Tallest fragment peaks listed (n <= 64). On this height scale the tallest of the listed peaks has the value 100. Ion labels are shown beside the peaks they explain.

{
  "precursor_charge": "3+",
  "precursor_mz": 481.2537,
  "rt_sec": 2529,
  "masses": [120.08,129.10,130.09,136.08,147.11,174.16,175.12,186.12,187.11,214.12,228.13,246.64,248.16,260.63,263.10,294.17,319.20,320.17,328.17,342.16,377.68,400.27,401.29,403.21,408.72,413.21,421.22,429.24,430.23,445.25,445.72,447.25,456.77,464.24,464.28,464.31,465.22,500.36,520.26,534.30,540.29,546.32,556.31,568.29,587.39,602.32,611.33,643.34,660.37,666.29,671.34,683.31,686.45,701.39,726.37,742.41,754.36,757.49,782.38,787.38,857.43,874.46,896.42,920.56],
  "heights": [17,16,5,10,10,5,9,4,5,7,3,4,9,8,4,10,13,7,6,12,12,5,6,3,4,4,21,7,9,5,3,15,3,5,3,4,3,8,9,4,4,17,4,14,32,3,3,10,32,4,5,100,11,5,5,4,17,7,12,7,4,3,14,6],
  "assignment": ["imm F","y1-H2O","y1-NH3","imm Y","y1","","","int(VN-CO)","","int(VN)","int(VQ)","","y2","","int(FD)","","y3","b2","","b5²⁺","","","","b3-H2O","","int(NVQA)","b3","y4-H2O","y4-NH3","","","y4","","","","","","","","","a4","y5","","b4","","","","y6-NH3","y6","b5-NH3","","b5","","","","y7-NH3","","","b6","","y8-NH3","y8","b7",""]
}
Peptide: RYTFDVNVQATK [very high, 99%]
Mods: none | Elemental formula: C64H100N18O20 | Explained intensity: 63% | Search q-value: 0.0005 | Neutral mass: 1440.739 Da
Likely co-fragmented peptide: RHPEYAVSVLLR/3 at m/z 480.61, with 175.12 (y1); 294.17 (b2); 401.29 (y3); 500.36 (y4); 520.26 (b4); 587.39 (y5); 686.45 (y6); 754.36 (b6); 757.49 (y7); 920.56 (y8)

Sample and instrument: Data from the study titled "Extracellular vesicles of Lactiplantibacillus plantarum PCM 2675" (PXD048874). Proteolysis was carried out with trypsin. The instrument was Q Exactive HF.